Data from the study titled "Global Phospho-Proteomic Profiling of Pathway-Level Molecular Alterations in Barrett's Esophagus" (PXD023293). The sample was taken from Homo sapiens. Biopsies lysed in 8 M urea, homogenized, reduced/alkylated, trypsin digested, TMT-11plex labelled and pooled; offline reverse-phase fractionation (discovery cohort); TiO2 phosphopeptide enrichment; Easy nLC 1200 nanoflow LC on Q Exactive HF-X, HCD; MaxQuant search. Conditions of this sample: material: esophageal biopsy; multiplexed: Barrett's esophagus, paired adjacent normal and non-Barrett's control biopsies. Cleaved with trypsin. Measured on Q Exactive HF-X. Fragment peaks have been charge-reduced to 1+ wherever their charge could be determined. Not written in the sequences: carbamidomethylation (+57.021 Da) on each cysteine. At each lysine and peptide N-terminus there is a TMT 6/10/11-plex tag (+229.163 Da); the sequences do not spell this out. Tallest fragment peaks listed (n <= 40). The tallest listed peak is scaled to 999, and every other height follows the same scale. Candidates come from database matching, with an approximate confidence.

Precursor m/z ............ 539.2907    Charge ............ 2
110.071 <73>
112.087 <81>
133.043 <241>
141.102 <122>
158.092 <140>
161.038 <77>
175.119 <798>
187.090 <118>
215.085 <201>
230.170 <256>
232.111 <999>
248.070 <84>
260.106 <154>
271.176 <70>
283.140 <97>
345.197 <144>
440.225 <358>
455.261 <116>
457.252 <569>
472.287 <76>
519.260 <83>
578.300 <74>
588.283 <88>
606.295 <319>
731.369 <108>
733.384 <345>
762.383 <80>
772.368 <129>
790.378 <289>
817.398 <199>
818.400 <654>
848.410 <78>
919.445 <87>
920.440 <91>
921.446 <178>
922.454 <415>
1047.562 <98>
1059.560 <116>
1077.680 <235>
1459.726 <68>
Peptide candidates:
  DSSSPSLR, high, 99%
PTMs: only the fixed ones
Molecular formula: C41[13C]4H77N12[15N]O17
Error: +0.3 ppm
Explained intensity: 36%
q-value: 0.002
From protein: Serine/threonine-protein kinase mTOR (MTOR, P42345)
Location: 1294-1301
Species: Homo sapiens
Observed mass: 1076.567 Da
Marked peaks:
| m/z | ion |
|---|---|
| 175.119 | y1 |
| 472.287 | y4 |
| 733.384 | y7 |
| 345.197 | b1 |
| 519.260 | b3 |
| 606.295 | b4 |
| 790.378 | b6 |
| 158.092 | y1-NH3 |
| 271.176 | y2-NH3 |
| 455.261 | y4-NH3 |
| 588.283 | b4-H2O |
| 772.368 | b6-H2O |
| 578.300 | a4 |
| 762.383 | a6 |
| 112.087 | imm R-NH3 |
| 230.170 | whole tag |